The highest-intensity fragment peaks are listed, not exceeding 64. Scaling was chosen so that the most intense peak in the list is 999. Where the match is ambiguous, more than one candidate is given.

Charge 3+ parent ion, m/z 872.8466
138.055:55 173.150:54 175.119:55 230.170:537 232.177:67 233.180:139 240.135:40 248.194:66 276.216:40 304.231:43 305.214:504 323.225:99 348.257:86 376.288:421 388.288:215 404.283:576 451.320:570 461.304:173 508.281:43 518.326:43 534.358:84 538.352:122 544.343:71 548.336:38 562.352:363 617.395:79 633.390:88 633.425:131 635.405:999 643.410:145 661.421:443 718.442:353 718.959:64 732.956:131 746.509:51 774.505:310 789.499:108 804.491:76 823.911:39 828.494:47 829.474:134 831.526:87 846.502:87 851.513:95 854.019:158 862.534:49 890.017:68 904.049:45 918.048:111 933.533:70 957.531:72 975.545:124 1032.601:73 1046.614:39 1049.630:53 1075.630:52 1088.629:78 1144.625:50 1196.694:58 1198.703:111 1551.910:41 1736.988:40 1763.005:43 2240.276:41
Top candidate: (+304.21)-VGTVIGSNK(+304.21)LEQM(+15.99)PSK(+304.21)
How sure: very strong, 99%
Competing matches: none
Chemical formula: C96[13C]21H201N23[15N]6O34S
Theoretical neutral mass: 2615.5138 Da
Share of listed intensity explained: 69%
Backbone bonds with an ion: 14 of 15
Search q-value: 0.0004
Observed mass: 2615.518 Da
Fragment annotation: 305.214 (tag ion) | 376.288 (a_1) | 404.283 (b_1) | 451.320 (y_1) | 461.304 (b_2) | 534.358 (a_3) | 538.352 (y_2) | 544.343 (b_3-H2O) | 562.352 (b_3) | 617.395 (y_3-H2O) | 633.425 (a_4) | 635.405 (y_3) | 643.410 (b_4-H2O) | 661.421 (b_4) | 718.442 (y_4-CH4SO) | 732.956 (b_9^2) | 746.509 (a_5) | 774.505 (b_5) | 789.499 (b_10^2) | 831.526 (b_6) | 846.502 (y_5-CH4SO) | 851.513 (precursor-CH4SO^3) | 854.019 (b_11^2) | 918.048 (b_12^2) | 975.545 (y_6-CH4SO) | 1032.601 (b_8) | 1088.629 (y_7-CH4SO)

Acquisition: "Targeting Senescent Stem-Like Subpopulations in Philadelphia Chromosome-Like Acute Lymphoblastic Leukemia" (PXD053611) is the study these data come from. The sample was taken from Mus musculus. The sample: run type: fraction series; material: leukemia cells from xenograft; health: CRLF2-rearranged Ph-like B-cell acute lymphoblastic leukemia; treatment: ruxolitinib in vivo; extract: TiO2 phosphopeptide enrichment; mixed channels: ruxolitinib 0, 3, 7, 28, 56 days in two xenograft models; fraction: 19. Proteins were cut into peptides with trypsin. Peptides were fragmented with HCD and the spectra were recorded on Q Exactive HF.